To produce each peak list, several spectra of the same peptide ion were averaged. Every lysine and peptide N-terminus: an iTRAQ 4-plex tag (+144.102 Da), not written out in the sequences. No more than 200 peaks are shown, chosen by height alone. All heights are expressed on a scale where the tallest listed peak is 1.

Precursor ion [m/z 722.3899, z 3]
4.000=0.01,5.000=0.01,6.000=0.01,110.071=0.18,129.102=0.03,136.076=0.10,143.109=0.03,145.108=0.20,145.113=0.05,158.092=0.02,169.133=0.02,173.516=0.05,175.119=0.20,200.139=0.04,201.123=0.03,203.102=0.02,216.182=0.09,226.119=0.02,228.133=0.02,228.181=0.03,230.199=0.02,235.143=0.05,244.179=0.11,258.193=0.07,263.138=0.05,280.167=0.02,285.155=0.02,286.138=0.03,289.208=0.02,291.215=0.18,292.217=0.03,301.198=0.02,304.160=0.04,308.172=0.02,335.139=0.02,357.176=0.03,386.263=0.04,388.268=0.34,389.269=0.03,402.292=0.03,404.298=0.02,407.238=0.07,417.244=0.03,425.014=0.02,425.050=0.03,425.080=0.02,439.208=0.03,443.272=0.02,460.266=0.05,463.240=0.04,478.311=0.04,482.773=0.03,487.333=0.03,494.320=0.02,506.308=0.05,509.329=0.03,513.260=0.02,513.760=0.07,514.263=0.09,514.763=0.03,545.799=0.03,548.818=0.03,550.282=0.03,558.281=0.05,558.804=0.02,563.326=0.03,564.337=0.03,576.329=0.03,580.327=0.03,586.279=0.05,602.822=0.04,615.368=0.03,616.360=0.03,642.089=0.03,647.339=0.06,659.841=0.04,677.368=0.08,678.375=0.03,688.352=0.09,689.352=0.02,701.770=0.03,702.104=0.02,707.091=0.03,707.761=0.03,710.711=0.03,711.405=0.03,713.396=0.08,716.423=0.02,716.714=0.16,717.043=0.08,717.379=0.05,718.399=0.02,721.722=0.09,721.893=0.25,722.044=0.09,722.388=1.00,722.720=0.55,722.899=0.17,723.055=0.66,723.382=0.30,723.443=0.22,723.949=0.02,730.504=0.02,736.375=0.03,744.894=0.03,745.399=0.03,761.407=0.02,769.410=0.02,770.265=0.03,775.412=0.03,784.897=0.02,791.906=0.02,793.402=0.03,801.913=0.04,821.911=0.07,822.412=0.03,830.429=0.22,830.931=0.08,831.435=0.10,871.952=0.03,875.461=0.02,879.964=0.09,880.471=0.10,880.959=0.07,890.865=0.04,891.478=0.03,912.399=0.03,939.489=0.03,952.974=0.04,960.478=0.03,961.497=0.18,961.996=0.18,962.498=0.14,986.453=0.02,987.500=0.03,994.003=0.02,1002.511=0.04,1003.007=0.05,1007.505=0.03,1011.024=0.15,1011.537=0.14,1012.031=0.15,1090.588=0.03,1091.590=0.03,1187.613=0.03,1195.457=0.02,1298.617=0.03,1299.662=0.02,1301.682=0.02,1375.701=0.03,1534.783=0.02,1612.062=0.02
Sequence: VYVGNLGNNGNKTELER 99%
Modifications: only the fixed ones; Calculated mass: 2164.1480 Da; Intensity explained: 52%; Bond coverage: 14 of 16; Residues the ladder does not order: G10-N11, T13-E14
Labelled peaks: 722.388 p³⁺ | 723.055 p³⁺ M+2 | 722.720 p³⁺ M+1 | 723.382 p³⁺ M+3 | 830.429 y14²⁺ | 145.108 cleaved tag | 175.119 y1 | 716.714 p-NH3³⁺ | 244.179 b1 | 880.471 y15²⁺ M+1 | 136.076 immonium Y | 831.435 y14²⁺ M+2 | 879.964 y15²⁺ | 688.352 y11²⁺ | 216.182 a1 | 830.931 y14²⁺ M+1 | 717.043 p-NH3³⁺ M+1 | 677.368 b5 | 407.238 b2 | 821.911 y14-NH3²⁺ | 880.959 y15²⁺ M+2 | 647.339 y5 | 506.308 b3 | 235.143 internal-YV-CO | 717.379 p-NH3³⁺ M+2 | 460.266 y6²⁺ | 263.138 internal-YV | 952.974 y16-NH3²⁺ | 602.822 y9²⁺ | 659.841 y10²⁺ | 304.160 y2 | 478.311 a3 | 801.913 y13²⁺ | 200.139 internal-NL-CO | 736.375 y12-NH3²⁺ | 1375.701 y11 | 745.399 y12²⁺ M+1 | 417.244 y3 | 744.894 y12²⁺ | 1091.590 y8 M+1 | 563.326 b4 | 678.375 b5 M+1 | 793.402 y13-NH3²⁺ | 1187.613 y9-NH3 | 987.500 b16-NH3²⁺ | 545.799 y8²⁺ | 822.412 y14-NH3²⁺ M+1 | 1090.588 y8 | 228.133 internal-NL | 285.155 internal-GNL | 158.092 y1-NH3

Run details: The sample comes from Plasmodium falciparum. How were the ions fragmented? By HCD.